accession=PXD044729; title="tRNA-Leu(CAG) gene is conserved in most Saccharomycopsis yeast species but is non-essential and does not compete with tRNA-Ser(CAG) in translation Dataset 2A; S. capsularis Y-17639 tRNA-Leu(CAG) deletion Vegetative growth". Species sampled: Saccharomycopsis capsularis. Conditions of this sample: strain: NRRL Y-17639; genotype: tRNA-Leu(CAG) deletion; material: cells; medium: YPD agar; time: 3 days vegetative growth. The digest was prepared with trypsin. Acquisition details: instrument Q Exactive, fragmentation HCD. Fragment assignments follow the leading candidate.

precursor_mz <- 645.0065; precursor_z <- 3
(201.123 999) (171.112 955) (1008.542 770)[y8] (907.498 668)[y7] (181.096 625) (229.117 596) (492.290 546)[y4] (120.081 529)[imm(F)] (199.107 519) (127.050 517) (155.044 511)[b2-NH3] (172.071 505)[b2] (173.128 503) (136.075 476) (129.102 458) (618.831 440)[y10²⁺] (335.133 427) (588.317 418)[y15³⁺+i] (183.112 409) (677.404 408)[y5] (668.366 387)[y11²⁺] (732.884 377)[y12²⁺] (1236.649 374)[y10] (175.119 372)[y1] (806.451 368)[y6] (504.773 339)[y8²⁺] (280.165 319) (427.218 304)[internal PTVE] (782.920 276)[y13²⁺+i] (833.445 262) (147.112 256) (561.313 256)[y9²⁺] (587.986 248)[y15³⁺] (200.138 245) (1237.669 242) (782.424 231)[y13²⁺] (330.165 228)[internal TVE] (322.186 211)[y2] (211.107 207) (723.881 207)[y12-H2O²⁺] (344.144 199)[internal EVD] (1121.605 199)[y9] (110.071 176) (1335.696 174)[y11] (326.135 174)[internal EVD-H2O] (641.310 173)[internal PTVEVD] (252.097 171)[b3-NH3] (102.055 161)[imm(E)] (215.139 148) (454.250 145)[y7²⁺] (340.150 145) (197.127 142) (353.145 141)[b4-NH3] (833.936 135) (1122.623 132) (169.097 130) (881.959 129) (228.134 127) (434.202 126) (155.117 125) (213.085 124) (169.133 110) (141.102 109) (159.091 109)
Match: GNPTVEVDLTTEK[Carbamidomethyl]GLFR - moderate
Neutral mass: 1931.998 Da